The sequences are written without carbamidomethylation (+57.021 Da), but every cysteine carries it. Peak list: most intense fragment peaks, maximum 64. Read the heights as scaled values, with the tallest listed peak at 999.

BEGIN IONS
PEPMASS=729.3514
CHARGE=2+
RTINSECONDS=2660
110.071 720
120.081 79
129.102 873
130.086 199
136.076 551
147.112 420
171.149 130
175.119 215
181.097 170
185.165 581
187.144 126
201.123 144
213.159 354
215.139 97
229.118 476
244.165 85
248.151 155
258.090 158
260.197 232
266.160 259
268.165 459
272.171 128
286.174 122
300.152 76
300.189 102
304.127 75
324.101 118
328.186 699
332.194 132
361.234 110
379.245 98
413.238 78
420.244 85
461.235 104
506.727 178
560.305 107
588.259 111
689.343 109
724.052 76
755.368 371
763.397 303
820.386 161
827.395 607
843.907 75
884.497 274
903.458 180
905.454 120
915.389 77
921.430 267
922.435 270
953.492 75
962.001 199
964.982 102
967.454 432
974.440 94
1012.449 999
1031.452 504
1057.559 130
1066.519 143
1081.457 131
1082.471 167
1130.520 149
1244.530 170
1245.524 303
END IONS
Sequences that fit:
* LDVVGM[+15.9949]PM[+15.9949]YTATK (confidence 99%)
Modified residues: oxidation on M6 and oxidation on M8
Calculated monoisotopic mass: 1456.6942 Da
Error: -4.1 ppm
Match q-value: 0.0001
Ions assigned:
  147.112 y1
  420.244 y4
  827.395 y7
  1031.452 y9
  1130.520 y10
  229.118 b2
  328.186 b3
  129.102 y1-H2O
  130.086 y1-NH3
  763.397 y7-CH4SO
  967.454 y9-CH4SO
  1066.519 y10-CH4SO
  201.123 a2
  300.189 a3
  136.076 imm(Y)

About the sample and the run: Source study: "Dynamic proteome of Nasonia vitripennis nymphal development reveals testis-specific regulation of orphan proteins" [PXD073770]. The sample derives from Nasonia vitripennis. Digestion enzyme: trypsin. Note that the instrument was Q Exactive HF.